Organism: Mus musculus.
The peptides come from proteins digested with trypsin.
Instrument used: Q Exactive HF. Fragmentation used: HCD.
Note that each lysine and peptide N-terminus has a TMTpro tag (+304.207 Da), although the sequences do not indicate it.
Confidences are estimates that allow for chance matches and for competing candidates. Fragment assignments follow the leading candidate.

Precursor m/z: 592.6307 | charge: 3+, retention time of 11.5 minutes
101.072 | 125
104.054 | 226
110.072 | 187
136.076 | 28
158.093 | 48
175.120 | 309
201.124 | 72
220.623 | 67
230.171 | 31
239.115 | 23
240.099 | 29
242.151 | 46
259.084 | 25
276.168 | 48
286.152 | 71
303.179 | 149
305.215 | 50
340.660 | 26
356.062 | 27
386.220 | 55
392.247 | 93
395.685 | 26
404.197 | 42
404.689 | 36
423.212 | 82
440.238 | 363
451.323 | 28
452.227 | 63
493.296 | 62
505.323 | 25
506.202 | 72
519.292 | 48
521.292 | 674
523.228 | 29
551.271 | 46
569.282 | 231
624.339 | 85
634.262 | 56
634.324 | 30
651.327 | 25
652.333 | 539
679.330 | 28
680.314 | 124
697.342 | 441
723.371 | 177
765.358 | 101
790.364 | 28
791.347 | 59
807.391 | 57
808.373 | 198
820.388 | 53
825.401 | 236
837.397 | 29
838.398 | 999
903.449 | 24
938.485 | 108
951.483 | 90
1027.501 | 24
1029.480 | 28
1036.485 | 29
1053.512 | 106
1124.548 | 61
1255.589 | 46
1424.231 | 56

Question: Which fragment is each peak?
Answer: 175.120 (y(1)+), 303.179 (y(2)+), 440.238 (y(3)+), 220.623 (y(3)++), 569.282 (y(4)+), 697.342 (y(5)+), 825.401 (y(6)+), 938.485 (y(7)+), 1053.512 (y(8)+), 1124.548 (y(9)+), 1255.589 (y(10)+), 392.247 (b(1)+), 521.292 (b(2)+), 652.333 (b(3)+), 723.371 (b(4)+), 838.398 (b(5)+), 951.483 (b(6)+), 158.093 (y(1)-NH3+), 286.152 (y(2)-NH3+), 423.212 (y(3)-NH3+), 551.271 (y(4)-H2O+), 679.330 (y(5)-H2O+), 680.314 (y(5)-NH3+), 340.660 (y(5)-NH3++), 807.391 (y(6)-H2O+), 808.373 (y(6)-NH3+), 404.197 (y(6)-H2O++), 404.689 (y(6)-NH3++), 1036.485 (y(8)-NH3+), 634.324 (b(3)-H2O+), 820.388 (b(5)-H2O+), 493.296 (a(2)+), 624.339 (a(3)+), 242.151 (int LQ), 523.228 (int QQEH), 101.072 (imm Q), 104.054 (imm M), 110.072 (imm H), 305.215 (tag ion)

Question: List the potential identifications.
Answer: SEMADLQQEHQR (high)

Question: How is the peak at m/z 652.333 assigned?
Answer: It is b(3)+ at m/z 652.333: the first 3 residues (SEM), charge 1+.

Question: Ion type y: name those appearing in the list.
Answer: y1, y2, y3, y4, y5, y6, y7, y8, y9 and y10.